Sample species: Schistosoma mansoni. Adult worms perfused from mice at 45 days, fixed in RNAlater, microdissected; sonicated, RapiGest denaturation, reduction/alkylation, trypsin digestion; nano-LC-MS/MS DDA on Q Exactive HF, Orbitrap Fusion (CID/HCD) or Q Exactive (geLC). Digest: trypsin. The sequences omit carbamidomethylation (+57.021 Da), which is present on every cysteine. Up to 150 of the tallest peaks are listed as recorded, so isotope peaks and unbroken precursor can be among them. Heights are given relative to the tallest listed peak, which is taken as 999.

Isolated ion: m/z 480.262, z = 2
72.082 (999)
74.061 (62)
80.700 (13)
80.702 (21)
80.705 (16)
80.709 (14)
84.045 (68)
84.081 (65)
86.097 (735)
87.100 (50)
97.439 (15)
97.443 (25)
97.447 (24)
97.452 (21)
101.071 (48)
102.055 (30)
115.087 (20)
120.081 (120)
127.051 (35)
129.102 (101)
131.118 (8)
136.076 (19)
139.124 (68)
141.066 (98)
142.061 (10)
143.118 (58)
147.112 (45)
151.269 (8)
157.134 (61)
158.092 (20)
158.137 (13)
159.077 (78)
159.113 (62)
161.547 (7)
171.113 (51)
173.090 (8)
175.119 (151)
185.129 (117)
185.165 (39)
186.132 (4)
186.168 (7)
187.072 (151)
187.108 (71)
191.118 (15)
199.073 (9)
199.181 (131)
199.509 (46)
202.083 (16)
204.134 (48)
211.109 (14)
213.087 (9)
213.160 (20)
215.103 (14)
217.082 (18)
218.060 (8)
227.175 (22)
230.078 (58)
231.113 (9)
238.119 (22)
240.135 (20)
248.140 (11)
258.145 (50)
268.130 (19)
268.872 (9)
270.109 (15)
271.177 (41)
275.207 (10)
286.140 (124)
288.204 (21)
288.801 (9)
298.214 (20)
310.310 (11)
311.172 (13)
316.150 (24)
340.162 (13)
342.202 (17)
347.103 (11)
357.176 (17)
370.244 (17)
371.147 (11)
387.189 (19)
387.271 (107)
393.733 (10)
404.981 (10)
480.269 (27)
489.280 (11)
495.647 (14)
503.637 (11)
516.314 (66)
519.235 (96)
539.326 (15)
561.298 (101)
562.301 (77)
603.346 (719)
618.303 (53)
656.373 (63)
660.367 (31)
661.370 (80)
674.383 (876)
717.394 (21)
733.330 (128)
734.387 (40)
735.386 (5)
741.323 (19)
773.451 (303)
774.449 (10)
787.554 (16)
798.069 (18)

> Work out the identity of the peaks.
175.119 y1 +R, 288.204 y2 +I, 387.271 y3 +V, 516.314 y4 +E, 603.346 y5 +S, 674.383 y6 +A, 773.451 y7 +V, 187.072 b2 +AD, 286.140 b3 +V, 357.176 b4 +A, 158.092 y1-NH3, 271.177 y2-NH3, 370.244 y3-NH3, 656.373 y6-H2O, 268.130 b3-H2O, 159.077 a2, 258.145 a3, 143.118 internal VA-CO, 171.113 internal VA, 185.165 internal VI-CO, 187.108 internal DV-CO, 199.073 internal SE-H2O, 213.160 internal VI, 215.103 internal DV, 217.082 internal SE, 316.150 internal SEV, 342.202 internal EVI, 387.189 internal VASE, 72.082 immonium V, 84.045 immonium E-H2O, 86.097 immonium L/I, 102.055 immonium E, 87.100 immonium L/I isotope, 186.168 internal VI-CO isotope, 774.449 y7 isotope

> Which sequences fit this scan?
ADVASEVIR [almost certain]